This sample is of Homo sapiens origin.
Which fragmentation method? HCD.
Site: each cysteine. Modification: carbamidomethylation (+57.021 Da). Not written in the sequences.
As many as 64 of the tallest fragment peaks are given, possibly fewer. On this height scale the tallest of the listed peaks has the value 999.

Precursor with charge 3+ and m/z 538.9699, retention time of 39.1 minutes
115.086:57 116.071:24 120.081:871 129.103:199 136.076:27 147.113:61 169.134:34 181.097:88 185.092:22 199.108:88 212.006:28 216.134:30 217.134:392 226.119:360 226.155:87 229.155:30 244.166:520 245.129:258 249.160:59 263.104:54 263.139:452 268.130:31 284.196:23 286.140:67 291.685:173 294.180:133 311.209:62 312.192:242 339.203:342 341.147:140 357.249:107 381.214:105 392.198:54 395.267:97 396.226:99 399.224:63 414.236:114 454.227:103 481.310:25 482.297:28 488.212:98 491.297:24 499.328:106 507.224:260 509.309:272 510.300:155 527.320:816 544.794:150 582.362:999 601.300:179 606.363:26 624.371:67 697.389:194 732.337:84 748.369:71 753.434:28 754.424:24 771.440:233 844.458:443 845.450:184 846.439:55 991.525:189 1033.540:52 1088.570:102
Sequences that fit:
- KSPTIPFFDPQIPK: 99%
Modifications: none
Monoisotopic mass: 1613.8817 Da
Matched intensity: 83%
Protein match: Beta-casein (CSN2, P05814)
Protein positions: 119-132
Precursor neutral mass: 1613.888 Da
Order taken from the database: K1-S2, P3-T4, P10-Q11
Matched peaks:
  120.081 imm F
  129.103 y1-H2O
  147.113 y1
  185.092 int(SP)
  199.108 b2-NH3
  216.134 b2
  217.134 int(PF-CO)
  226.119 int(PQ)
  226.155 y2-H2O
  244.166 y2
  245.129 int(PF)
  263.104 int(FD)
  268.130 int(SPT-H2O)
  286.140 int(SPT)
  291.685 y5 2+
  294.180 int(PTI-H2O)
  312.192 int(PTI)
  339.203 int(PQI)
  341.147 int(DPQ)
  357.249 y3
  392.198 int(PFF)
  396.226 b4-H2O
  399.224 int(SPTI)
  414.236 b4
  454.227 int(DPQI)
  488.212 int(FDPQ)
  499.328 a5
  507.224 int(PFFD)
  509.309 b5-H2O
  527.320 b5
  544.794 y9 2+
  582.362 y5
  606.363 b6-H2O
  624.371 b6
  697.389 y6
  732.337 int(PFFDPQ)
  753.434 b7-H2O
  771.440 b7
  844.458 y7
  991.525 y8
  1033.540 b9
  1088.570 y9